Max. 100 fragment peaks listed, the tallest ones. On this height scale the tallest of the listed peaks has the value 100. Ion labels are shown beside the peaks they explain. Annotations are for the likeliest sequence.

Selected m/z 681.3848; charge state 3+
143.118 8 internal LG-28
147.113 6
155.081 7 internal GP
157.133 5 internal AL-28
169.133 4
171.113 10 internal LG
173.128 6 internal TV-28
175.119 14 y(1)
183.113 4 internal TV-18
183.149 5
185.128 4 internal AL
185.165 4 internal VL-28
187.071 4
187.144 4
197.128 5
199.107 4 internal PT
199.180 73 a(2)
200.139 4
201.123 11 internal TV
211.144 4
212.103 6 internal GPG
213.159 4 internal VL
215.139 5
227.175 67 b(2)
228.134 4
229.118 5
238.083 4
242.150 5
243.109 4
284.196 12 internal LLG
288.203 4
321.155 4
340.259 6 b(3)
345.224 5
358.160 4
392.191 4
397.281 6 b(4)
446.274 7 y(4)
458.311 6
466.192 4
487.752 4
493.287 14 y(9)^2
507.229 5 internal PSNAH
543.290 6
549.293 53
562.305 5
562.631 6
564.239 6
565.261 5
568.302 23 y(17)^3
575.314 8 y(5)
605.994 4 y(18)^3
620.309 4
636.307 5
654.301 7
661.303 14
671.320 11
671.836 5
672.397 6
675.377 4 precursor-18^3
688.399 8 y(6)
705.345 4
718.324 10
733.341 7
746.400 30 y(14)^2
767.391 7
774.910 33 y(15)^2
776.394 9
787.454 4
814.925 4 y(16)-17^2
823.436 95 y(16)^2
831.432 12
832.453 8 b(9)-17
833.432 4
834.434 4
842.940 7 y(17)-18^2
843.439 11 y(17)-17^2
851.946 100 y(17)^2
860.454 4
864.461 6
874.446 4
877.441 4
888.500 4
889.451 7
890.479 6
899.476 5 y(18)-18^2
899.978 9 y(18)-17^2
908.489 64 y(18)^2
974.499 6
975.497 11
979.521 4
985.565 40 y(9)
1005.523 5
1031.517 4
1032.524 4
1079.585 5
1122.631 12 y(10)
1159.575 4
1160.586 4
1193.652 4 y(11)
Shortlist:
* LLLGPGPSNAHPTVLEALSR (prob. 99%)
Mods: none
Chemical formula: C91H152N26O27
Bonds covered: 12 of 19
Observed mass: 2041.133 Da
Order not shown by the fragments: P7-N9, P12-V14, A17-S19

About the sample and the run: The sample: organism: Synechococcus; treatment: cyanophage infection. Digested with trypsin. Acquisition: HCD on Q Exactive.